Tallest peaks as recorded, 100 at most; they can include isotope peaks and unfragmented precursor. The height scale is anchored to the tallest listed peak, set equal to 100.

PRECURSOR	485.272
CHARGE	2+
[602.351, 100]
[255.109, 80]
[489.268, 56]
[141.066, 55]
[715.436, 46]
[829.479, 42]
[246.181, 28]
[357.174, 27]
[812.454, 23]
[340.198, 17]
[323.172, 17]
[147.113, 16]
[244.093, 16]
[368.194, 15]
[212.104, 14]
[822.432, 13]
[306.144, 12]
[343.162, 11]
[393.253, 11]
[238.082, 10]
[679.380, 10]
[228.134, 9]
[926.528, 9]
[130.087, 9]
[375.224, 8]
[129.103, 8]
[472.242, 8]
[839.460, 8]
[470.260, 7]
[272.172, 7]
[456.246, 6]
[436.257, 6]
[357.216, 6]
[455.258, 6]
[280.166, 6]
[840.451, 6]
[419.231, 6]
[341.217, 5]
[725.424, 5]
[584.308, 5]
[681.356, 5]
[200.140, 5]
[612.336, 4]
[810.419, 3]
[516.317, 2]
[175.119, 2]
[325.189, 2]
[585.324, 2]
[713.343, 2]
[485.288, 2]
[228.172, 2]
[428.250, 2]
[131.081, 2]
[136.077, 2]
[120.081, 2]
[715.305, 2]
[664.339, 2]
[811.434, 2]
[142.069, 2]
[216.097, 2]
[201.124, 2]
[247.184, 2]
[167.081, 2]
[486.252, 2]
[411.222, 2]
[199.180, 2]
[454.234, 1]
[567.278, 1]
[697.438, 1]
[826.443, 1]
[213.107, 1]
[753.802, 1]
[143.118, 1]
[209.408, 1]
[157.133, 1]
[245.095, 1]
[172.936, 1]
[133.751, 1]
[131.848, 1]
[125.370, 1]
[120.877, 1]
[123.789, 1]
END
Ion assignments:
147.11 y1
246.18 y2
375.22 y3
489.27 y4
602.35 y5
715.44 y6
829.48 y7
141.07 b1
255.11 b2
368.19 b3
129.10 y1-H2O
130.09 y1-NH3
228.17 y2-H2O
357.22 y3-H2O
472.24 y4-NH3
585.32 y5-NH3
812.45 y7-NH3
238.08 b2-NH3
340.20 a3
200.14 internal NI-CO
216.10 internal NE-CO
228.13 internal NI
244.09 internal NE
341.22 internal NII
343.16 internal NEV
456.25 internal INEV
470.26 internal IINE
142.07 b1 isotope
245.10 internal NE isotope
247.18 y2 isotope
Sequence: [Carbamyl]-PNIINEVK
Confidence in the match: 70%
Other candidates: other, probability 30%

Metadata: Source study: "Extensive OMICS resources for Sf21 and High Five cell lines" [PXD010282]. Organisms in this study: Spodoptera frugiperda and Trichoplusia ni. Experimental condition: strain: High Five; material: cells; extract: tryptic peptides, high pH reversed-phase prefractionated; method: MaxQuant Andromeda peak list, HCD FTMS. Proteins were subjected to digestion with trypsin. The software merged each recognised isotope cluster into one peak at charge 1.